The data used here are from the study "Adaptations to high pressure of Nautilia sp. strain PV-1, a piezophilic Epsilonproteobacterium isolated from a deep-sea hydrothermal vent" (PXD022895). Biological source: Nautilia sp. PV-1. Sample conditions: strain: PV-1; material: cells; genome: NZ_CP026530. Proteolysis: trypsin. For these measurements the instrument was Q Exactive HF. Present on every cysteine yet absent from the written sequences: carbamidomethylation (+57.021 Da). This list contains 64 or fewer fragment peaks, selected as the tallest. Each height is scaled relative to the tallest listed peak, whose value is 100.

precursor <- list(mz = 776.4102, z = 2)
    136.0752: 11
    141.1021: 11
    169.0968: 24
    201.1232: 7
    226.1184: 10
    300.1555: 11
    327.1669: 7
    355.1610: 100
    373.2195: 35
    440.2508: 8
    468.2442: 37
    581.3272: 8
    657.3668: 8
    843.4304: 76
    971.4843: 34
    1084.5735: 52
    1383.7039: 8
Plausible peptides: {"(+26.02)-AAGEILQGEGQVPTR": 0.90}
Monoisotopic mass: 1550.8053 Da
Precursor mass error: +0.4 ppm
Explained intensity: 94%
Cleavages seen: 8 of 14
Source protein: Aconitate hydratase B (acnB, B9L6J0)
Observed mass: 1550.806 Da
Interpreted peaks:
    136.0752: 11 (n/a)
    141.1021: 11 (a2)
    169.0968: 24 (b2)
    201.1232: 7 (n/a)
    226.1184: 10 (b3)
    300.1555: 11 (GEI internal)
    327.1669: 7 (a4)
    355.1610: 100 (b4)
    373.2195: 35 (y3)
    440.2508: 8 (a5)
    468.2442: 37 (b5)
    581.3272: 8 (b6)
    657.3668: 8 (y6)
    843.4304: 76 (y8)
    971.4843: 34 (y9)
    1084.5735: 52 (y10)
    1383.7039: 8 (n/a)